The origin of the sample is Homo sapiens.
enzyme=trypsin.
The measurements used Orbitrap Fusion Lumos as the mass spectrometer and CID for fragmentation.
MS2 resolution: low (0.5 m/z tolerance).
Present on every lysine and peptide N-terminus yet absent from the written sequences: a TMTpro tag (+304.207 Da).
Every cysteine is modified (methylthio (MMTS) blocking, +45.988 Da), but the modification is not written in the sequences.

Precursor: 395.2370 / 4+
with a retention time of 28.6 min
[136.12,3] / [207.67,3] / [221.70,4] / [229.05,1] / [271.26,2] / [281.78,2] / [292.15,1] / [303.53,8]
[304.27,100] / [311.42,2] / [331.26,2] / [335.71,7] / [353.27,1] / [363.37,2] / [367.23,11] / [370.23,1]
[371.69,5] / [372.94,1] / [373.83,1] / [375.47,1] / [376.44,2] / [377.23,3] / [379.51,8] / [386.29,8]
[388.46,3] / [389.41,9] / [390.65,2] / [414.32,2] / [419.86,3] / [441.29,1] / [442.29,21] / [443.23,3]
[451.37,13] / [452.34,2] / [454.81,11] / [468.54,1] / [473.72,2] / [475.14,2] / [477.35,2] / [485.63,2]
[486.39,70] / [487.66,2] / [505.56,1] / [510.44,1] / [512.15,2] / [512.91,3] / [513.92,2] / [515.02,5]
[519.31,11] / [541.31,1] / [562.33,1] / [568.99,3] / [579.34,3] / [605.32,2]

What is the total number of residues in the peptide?
The peptide has 8 residues.

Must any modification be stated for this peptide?
No, there is none to report.

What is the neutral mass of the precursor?
1576.919 Da. Working: subtract the proton mass 1.00728 from the m/z, then multiply by 4.

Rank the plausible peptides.
HVESVDKR
Assignment confidence: strong, 95%
Also possible: none found

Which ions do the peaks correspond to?
ion	m/z
y2 2+	304.27
y5 2+	454.81
y6 2+	519.31
y7 2+	568.99
b1	442.29
b1 2+	221.70
b3 2+	335.71
b6 2+	486.39
b4 2+ or y7 3+	379.51
b1 13C	443.23

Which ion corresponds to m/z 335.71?
The identity of the m/z 335.71 peak is b3 2+: the first 3 residues (HVE), charge 2+.